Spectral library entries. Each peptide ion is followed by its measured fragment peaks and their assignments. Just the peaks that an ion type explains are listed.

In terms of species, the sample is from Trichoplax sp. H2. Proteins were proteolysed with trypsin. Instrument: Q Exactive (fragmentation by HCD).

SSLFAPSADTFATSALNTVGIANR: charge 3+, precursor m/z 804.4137
[175.12,2805] (y1)
[201.12,883] (int SL)
[233.16,1045] (int LF-28)
[261.16,1250] (int LF)
[270.14,6630] (b3-18)
[288.15,2966] (b3)
[360.20,4604] (y3)
[371.15,3503] (int PSAD)
[407.23,1100] (a4)
[417.21,1180] (b4-18)
[435.22,1651] (b4)
[473.28,1992] (y4)
[478.27,1488] (a5)
[488.25,2595] (b5-18)
[506.26,2949] (b5)
[530.30,9999] (y5)
[629.37,4094] (y6)
[730.42,2768] (y7)
[826.44,1030] (y8-18)
[827.44,1172] (y8-17)
[844.46,5883] (y8)
[957.54,3630] (y9)
[1028.58,1800] (y10)
[1115.62,1972] (y11)
[1216.66,2153] (y12)
[1287.69,1450] (y13)
[1434.76,907] (y14)
ID confidence: very strong

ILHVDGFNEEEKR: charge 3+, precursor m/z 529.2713
[84.04,1903] (imm. E-18)
[84.08,2529] (imm. K-17)
[86.10,9999] (imm. L/I)
[87.06,1720] (imm. N)
[88.04,767] (imm. D)
[102.06,2568] (imm. E)
[110.07,4714] (imm. H)
[120.08,6137] (imm. F)
[175.12,2817] (y1)
[199.18,1577] (a2)
[209.14,1340] (int HV-28)
[237.13,1106] (int HV)
[251.15,1140] (int LH)
[303.21,1116] (y2)
[364.23,972] (b3)
[432.26,1092] (y3)
[453.88,1039] (y11^3)
[504.74,289] (y8^2)
[561.30,1175] (y4)
[562.25,296] (y9^2)
[611.79,704] (y10^2)
[635.35,343] (b6)
[680.32,649] (y11^2)
[690.34,676] (y5)
ID confidence: very strong

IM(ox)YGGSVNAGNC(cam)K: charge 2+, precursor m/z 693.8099
[104.05,3472] (imm. M)
[129.10,3219] (y1-18)
[136.08,1296] (imm. Y)
[147.11,826] (y1)
[197.13,2495] (b2-64)
[261.13,9551] (b2)
[307.14,893] (y2)
[424.19,803] (b3)
[478.21,2498] (y4)
[549.24,1418] (y5)
[605.27,1039] (y12-64^2)
[637.26,728] (y12^2)
[661.81,1210] (precursor-64^2)
[663.29,1478] (y6)
[906.41,1546] (y9)
[963.43,6924] (y10)
[1126.49,9999] (y11)
ID confidence: very strong